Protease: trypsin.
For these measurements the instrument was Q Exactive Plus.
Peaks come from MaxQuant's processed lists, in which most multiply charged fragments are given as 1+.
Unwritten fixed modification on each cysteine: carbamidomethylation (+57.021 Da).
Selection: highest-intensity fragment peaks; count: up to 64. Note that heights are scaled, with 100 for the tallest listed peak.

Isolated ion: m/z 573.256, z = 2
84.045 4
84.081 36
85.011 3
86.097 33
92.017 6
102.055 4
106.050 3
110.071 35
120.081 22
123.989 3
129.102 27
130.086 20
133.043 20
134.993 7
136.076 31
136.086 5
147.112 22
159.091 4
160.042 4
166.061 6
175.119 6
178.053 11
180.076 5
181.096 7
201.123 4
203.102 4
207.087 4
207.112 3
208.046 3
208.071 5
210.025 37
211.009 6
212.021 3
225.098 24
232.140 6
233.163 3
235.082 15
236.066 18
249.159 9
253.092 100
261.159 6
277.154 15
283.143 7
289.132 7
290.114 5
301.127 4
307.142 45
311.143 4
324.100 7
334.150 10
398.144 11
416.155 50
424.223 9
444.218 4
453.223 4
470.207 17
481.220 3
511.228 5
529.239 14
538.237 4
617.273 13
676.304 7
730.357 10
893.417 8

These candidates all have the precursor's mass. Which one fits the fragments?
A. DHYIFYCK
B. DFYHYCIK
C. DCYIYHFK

Which one? A, DHYIFYCK. Match counts for b and y ions: 10 for A, 1 for B and 1 for C.

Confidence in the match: confident
Peak identities:
K-NH3 immonium: 84.08
L/I immonium: 86.10
H immonium: 110.07
F immonium: 120.08
y1-H2O: 129.10
y1-NH3: 130.09
C(cam) immonium: 133.04
Y immonium: 136.08
y1: 147.11
a2: 225.10
IF-CO internal: 233.16
b2-H2O: 235.08
YI-CO internal: 249.16
b2: 253.09
IF internal: 261.16
YI internal: 277.15
y2-H2O: 289.13
y2-NH3: 290.11
HY internal: 301.13
y2: 307.14
YC internal: 324.10
b3-H2O: 398.14
b3: 416.16
YIF internal: 424.22
y3: 470.21
b4-H2O: 511.23
b4: 529.24
y4: 617.27
b5: 676.30
y5: 730.36
y6: 893.42